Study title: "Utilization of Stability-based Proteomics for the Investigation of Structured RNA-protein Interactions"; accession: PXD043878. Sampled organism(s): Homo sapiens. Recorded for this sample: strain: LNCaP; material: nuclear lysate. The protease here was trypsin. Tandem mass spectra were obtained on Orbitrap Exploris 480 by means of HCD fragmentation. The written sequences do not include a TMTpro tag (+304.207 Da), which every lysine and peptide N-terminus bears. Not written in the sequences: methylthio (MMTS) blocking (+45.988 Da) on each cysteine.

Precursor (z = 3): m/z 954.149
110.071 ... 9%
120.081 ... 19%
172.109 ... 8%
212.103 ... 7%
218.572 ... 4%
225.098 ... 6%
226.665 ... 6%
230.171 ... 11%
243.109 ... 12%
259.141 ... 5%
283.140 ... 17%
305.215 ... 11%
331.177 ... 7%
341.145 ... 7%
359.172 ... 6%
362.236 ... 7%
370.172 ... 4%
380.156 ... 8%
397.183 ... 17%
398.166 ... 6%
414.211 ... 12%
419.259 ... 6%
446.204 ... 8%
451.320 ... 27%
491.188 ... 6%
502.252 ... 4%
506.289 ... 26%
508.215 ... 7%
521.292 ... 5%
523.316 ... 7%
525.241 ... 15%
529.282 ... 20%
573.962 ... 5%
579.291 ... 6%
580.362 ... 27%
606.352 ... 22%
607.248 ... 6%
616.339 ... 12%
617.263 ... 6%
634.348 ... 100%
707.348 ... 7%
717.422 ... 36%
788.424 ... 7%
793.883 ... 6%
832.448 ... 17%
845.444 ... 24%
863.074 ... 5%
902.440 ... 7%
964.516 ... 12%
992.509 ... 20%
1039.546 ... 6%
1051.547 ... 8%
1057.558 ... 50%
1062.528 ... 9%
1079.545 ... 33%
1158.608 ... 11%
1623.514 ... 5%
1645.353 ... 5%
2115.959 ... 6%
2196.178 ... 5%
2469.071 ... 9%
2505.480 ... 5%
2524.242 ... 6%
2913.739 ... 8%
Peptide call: GGSQPGGFSPGQNQVTPQDHEK - very high
Monoisotopic mass: 2859.4397 Da | Intensity explained: 75% | Cleavages seen: 14 of 21 | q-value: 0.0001 | Protein match: Cleavage stimulation factor subunit 2 (CSTF2, P33240) | Protein positions: 516-537 | Taxon: Homo sapiens | Precursor neutral mass: 2859.425 Da | Termini: one end was not made by the enzyme | Stretches of unproven order: P5-G6, P10-V15, P17-Q18
Fragment assignments: [(110.07, "immonium H"), (120.08, "immonium F"), (212.10, "int. PGG"), (243.11, "int. QN"), (283.14, "int. QPG"), (305.22, "tag ion"), (341.15, "int. PQD"), (359.17, "int. PGGF"), (362.24, "b1"), (370.17, "int. GSQP"), (397.18, "int. PGQN"), (419.26, "b2"), (446.20, "int. PGGFS"), (451.32, "y1"), (506.29, "b3"), (525.24, "int. PGQNQ"), (529.28, "y6++"), (580.36, "y2"), (606.35, "a4"), (607.25, "int. PQDHE"), (616.34, "b4-H2O"), (634.35, "b4"), (717.42, "y3"), (788.42, "b6"), (832.45, "y4"), (845.44, "b7"), (964.52, "a8"), (992.51, "b8"), (1039.55, "y6-H2O"), (1051.55, "a9"), (1057.56, "y6"), (1079.55, "b9"), (1158.61, "y7")]